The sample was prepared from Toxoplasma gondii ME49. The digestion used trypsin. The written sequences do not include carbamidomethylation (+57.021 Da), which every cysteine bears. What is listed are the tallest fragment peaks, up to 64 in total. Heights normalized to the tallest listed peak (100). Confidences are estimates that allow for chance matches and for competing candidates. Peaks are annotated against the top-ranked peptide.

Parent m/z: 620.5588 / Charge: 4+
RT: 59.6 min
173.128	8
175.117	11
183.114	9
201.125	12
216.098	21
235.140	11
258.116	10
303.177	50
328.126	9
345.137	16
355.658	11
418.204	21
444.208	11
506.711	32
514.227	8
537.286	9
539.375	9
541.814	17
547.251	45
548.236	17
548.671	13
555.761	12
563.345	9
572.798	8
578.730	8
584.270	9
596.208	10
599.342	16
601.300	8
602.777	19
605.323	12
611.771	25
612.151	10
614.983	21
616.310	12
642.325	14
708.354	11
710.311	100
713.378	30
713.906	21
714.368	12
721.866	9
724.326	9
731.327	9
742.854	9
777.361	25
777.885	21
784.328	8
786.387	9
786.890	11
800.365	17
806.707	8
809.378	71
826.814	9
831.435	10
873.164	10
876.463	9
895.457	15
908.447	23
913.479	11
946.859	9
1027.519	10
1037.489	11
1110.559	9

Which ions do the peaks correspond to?
int SL-CO 173.128
y1 175.117
int SL-H2O 183.114
int SL 201.125
int NT 216.098
y2 303.177
int SQE 345.137
y5++ 355.658
y3 418.204
int VSQE 444.208
y4 547.251
b5 642.325
y5 710.311
b13++ 721.866
b14++ 786.387
b14++ isotope 786.890
y6 809.378
y7 908.447
b8 913.479
b9 1027.519
y8 1037.489
b10-H2O 1110.559

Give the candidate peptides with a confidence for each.
- YIHDLASLNTVSQEVVYEDQR - 0.99